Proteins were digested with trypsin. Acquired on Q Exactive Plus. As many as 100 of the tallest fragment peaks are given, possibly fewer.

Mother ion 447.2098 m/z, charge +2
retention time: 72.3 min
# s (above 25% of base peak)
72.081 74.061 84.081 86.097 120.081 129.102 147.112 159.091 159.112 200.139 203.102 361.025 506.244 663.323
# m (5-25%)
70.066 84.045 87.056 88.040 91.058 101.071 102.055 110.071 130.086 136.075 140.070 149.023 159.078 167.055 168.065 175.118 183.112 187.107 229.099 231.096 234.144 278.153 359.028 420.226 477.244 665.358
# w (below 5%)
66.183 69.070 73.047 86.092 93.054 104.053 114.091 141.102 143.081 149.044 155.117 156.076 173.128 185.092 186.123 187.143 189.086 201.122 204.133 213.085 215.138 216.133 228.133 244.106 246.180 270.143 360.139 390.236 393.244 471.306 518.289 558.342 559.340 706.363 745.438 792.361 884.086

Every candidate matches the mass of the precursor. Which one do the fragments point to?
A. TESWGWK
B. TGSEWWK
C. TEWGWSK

TEWGWSK, candidate C. Matching b and y ions: 4 for A, 3 for B and 7 for C.

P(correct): 99%
Peak labels: 74.061 [a_1], 84.045 [immonium E-H2O], 84.081 [immonium K-NH3], 102.055 [immonium E], 129.102 [y_1-H2O], 130.086 [y_1-NH3], 147.112 [y_1], 159.091 [immonium W], 203.102 [a_2], 213.085 [b_2-H2O], 216.133 [y_2-H2O], 231.096 [b_2], 234.144 [y_2], 420.226 [y_3], 477.244 [y_4], 663.323 [y_5], 792.361 [y_6]